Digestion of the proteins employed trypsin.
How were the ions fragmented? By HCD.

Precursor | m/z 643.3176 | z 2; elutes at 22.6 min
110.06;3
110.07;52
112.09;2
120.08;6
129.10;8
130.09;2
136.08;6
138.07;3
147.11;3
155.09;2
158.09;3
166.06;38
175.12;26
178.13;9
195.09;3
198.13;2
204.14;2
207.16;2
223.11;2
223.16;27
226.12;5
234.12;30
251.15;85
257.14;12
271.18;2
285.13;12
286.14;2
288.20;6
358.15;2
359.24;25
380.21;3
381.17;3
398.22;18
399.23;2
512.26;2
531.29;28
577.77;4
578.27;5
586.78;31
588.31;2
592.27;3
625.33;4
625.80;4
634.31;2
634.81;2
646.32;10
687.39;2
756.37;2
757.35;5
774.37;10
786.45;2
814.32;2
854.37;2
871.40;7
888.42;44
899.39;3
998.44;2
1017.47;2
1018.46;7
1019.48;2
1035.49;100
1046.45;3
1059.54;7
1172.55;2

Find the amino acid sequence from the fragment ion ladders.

Precursor m/z 643.3176 at 2+ works out to 1284.621 Da neutral mass.

y ions, from the C-terminus, starting at water plus a proton (19.018):
y1 175.12: +156.10 = R
y2 288.20: +113.08 = L/I
y3 359.24: +71.04 = A
y5 531.29: +172.05 = a gap consistent with D + G
y6 646.32: +115.03 = D
y7 774.37: +128.05 = Q
y8 888.42: +114.05 = N
y9 1035.49: +147.07 = F
y10 1172.55: +137.06 = H
From the last y ion to the intact peptide (MH+): 113.08 = L/I

b ions in order from the N-terminus, measured from a proton (1.007):
b2 251.15: +250.14 = a gap consistent with H + L/I
b3 398.22: +147.07 = F
b4 512.26: +114.04 = N
b ion 998.44: +486.18 = a gap, not read here
Beyond the last b ion, up to the whole peptide (MH+, less water): 269.18 = a gap consistent with L/I + R

The steps fix LHFNQD{172.05}ALR, where a mass stands for residues that they leave open. Leu and Ile weigh the same, so both are written L.

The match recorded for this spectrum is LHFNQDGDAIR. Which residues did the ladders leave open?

172.05 = GD (calculated 172.048)
The peptide's calculated mass is 1284.621 Da.

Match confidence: 99%
Assignments:
* 110.07 = imm. H
* 112.09 = imm. R-NH3
* 120.08 = imm. F
* 158.09 = y1-NH3
* 175.12 = y1
* 223.16 = a2
* 251.15 = b2
* 257.14 = y5-H2O++
* 271.18 = y2-NH3
* 285.13 = int. HF
* 288.20 = y2
* 359.24 = y3
* 380.21 = b3-H2O
* 398.22 = b3
* 512.26 = b4
* 531.29 = y5
* 577.77 = y10-H2O++
* 578.27 = y10-NH3++
* 586.78 = y10++
* 634.31 = p-H2O++
* 634.81 = p-NH3++
* 646.32 = y6
* 756.37 = y7-H2O
* 757.35 = y7-NH3
* 774.37 = y7
* 871.40 = y8-NH3
* 888.42 = y8
* 998.44 = b9
* 1017.47 = y9-H2O
* 1018.46 = y9-NH3
* 1035.49 = y9
* 1172.55 = y10